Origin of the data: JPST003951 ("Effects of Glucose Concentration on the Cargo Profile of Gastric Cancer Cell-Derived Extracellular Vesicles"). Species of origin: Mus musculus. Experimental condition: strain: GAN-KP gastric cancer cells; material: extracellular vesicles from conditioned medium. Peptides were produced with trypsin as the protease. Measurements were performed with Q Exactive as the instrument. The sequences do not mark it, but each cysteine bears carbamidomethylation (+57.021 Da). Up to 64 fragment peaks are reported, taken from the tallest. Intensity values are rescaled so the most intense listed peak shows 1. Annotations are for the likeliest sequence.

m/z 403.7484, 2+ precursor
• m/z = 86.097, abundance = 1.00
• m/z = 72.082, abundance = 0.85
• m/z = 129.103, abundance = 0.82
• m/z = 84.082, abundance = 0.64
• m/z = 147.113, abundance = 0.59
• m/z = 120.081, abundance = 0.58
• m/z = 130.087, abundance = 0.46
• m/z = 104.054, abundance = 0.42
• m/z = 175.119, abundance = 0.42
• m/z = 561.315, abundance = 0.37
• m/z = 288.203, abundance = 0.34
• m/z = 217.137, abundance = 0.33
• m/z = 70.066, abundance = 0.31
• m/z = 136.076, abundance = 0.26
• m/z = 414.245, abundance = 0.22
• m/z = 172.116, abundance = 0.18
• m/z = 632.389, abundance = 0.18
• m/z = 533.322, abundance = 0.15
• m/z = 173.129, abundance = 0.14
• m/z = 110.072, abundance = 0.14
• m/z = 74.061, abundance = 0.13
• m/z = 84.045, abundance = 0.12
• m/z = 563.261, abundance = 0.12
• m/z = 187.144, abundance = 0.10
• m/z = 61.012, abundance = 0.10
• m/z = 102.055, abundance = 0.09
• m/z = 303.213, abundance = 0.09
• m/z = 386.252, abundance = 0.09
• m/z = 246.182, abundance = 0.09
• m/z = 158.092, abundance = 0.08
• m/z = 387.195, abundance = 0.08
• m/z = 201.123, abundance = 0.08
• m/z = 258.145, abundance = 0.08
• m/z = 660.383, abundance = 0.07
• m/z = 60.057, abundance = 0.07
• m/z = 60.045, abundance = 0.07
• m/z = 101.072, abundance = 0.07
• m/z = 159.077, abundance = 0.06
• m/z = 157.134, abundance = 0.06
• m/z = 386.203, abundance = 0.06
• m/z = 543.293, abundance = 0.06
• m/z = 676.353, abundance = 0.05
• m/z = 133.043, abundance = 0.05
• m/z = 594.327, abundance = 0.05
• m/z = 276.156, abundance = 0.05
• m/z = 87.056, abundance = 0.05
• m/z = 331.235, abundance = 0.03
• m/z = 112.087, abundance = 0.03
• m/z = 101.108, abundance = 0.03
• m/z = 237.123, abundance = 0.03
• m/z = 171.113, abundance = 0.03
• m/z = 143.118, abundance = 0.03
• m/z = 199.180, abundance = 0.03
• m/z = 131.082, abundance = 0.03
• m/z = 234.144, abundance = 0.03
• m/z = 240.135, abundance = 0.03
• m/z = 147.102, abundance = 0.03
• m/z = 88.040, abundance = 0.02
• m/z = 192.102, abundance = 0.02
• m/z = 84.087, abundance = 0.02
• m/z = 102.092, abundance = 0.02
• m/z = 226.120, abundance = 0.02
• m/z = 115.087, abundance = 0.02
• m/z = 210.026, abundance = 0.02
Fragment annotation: 147.113 is y_1, 246.182 is y_2, 159.077 is b_2, 258.145 is b_3, 414.245 is b_4, 561.315 is b_5, 660.383 is b_6, 129.103 is y_1-H2O, 130.087 is y_1-NH3, 240.135 is b_3-H2O, 74.061 is a_1, 131.082 is a_2, 386.252 is a_4, 533.322 is a_5, 632.389 is a_6, 72.082 is immonium V, 84.082 is immonium K-NH3, 101.108 is immonium K, 112.087 is immonium R-NH3, 120.081 is immonium F
Top hit: TGVRFVK
Posterior probability: 0.95
Close rivals: none
Elemental formula: C37H63N11O9; Theoretical neutral mass: 805.4810 Da; Precursor error: +1.5 ppm; Bond coverage: 5 of 6; Order not fixed by the main ion series: T1-G2